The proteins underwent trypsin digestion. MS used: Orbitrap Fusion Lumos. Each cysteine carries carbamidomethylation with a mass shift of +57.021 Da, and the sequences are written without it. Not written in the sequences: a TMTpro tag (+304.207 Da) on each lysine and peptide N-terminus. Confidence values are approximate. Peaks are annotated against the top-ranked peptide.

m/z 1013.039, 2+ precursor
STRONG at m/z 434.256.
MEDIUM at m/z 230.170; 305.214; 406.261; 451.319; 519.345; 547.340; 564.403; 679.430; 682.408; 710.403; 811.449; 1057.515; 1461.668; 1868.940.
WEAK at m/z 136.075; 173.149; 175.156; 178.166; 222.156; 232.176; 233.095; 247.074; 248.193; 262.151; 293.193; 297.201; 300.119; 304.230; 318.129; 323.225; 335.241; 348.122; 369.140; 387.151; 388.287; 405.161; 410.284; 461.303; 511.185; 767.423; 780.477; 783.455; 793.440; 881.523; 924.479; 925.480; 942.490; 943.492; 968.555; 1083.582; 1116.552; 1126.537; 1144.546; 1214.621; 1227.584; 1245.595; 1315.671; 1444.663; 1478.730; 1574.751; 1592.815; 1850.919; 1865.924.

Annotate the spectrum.
451.319: y1
564.403: y2
679.430: y3
780.477: y4
881.523: y5
968.555: y6
1083.582: y7
1214.621: y8
1315.671: y9
1478.730: y10
434.256: b1
547.340: b2
710.403: b3
811.449: b4
942.490: b5
1057.515: b6
1144.546: b7
1245.595: b8
1461.668: b10
1574.751: b11
793.440: b4-H2O
924.479: b5-H2O
1126.537: b7-H2O
1227.584: b8-H2O
406.261: a1
519.345: a2
682.408: a3
783.455: a4
1116.552: a7
233.095: internal TM
247.074: internal MD
300.119: internal TTD-H2O
318.129: internal TTD
348.122: internal TMD
405.161: internal DSTT
511.185: internal YTMD
136.075: immonium Y
305.214: tag ion
925.480: b5-H2O iso1
943.492: b5 iso1

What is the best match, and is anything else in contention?
EIYTMDSTTDIK
Assignment confidence: confident
Runners-up: n/a

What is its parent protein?
Lysosome-associated membrane glycoprotein 1 (Lamp1, P11438), residues 129 to 140.

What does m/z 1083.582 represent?
Ion: y7. m/z: 1083.582. Corresponds to the last 7 residues (DSTTDIK), charge 1+.

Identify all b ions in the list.
b1, b2, b3, b4, b5, b6, b7, b8, b10 and b11.